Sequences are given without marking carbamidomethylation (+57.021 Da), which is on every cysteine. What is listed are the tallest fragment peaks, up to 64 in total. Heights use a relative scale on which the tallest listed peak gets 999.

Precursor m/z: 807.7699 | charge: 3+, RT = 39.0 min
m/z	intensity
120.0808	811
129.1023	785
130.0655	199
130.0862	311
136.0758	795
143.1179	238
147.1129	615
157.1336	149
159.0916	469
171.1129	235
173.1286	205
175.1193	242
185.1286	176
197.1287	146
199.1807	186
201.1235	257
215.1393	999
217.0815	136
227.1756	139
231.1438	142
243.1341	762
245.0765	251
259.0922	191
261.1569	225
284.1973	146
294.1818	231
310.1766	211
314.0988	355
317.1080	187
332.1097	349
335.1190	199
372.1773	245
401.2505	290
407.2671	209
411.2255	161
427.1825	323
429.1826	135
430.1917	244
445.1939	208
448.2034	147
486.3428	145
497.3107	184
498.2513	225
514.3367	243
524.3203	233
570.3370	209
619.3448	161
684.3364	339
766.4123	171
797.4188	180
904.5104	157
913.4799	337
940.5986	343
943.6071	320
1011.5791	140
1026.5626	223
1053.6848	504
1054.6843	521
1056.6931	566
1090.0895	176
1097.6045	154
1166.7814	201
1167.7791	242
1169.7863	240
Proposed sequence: LEEELIIRPTSETIIWSTYK
Estimated probability: 0.90
Modified residues: none | Elemental formula: C111H177N25O35 | Monoisotopic mass: 2420.2839 Da | Mass error: +1.6 ppm | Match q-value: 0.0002 | Residues the ladder does not order: L1-E2, E4-L5, I6-I14
Identified fragments: 147.1129 (y1), 310.1766 (y2), 411.2255 (y3), 498.2513 (y4), 684.3364 (y5), 797.4188 (y6), 904.5104 (y15 2+), 1090.0895 (y18 2+), 243.1341 (b2), 372.1773 (b3), 129.1023 (y1-H2O), 130.0862 (y1-NH3), 215.1393 (a2), 136.0758 (imm. Y), 159.0916 (imm. W)

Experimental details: Proteins were digested with trypsin. Fragmentation by HCD; spectra measured on Q Exactive HF.